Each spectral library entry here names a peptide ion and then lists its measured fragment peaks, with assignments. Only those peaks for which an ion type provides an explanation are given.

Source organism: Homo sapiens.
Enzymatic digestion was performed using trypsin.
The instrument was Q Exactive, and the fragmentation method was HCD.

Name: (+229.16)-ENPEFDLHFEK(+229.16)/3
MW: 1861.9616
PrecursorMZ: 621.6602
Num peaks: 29
120.081 223 immonium F
223.156 68 int LH-CO
227.103 48 int PE
230.170 571 cleaved tag
251.150 169 int LH
257.140 113 int HF-CO
263.103 57 int FD
285.135 101 int HF
331.218 62 a1
359.213 204 b1
376.276 442 y1
395.226 309 y4²⁺
445.261 78 a2
473.256 638 b2
487.308 76 y2-H2O
489.199 56 int PEFD
505.318 538 y2
570.308 46 b3
652.387 999 y3
671.356 83 a4
699.352 367 b4
789.445 149 y4
818.427 43 a5
846.417 81 b5
944.423 35 b6-NH3
961.447 974 b6
1017.555 35 y6
1046.530 47 a7
1074.531 260 b7
Certainty: very strong

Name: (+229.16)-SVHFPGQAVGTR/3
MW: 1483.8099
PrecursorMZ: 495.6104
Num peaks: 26
120.081 465 immonium F
155.081 53 int PG
158.092 51 y1-NH3
175.119 113 y1
230.170 238 cleaved tag
257.124 58 int GQA
277.168 224 b3²⁺
283.140 191 int PGQ
317.202 327 b1
333.189 100 y3
354.177 145 int PGQA
388.275 268 a2
393.216 59 y8²⁺
398.261 57 b2-H2O
416.270 999 b2
432.257 124 y4
486.271 63 y5-NH3
503.293 189 y5
525.335 276 a3
553.329 633 b3
631.351 121 y6
671.349 77 y7-NH3
672.407 67 a4
688.374 423 y7
700.395 78 b4
785.426 532 y8
Certainty: very strong

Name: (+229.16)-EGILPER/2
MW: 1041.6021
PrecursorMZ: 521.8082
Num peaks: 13
158.092 131 y1-NH3
175.119 999 y1
230.170 807 cleaved tag
331.219 107 a1
359.213 123 b1
384.188 422 y3-NH3
401.214 176 y3
416.235 331 b2
501.324 287 a3
529.319 793 b3
614.406 87 a4
642.403 561 b4
684.404 259 y6
Certainty: strong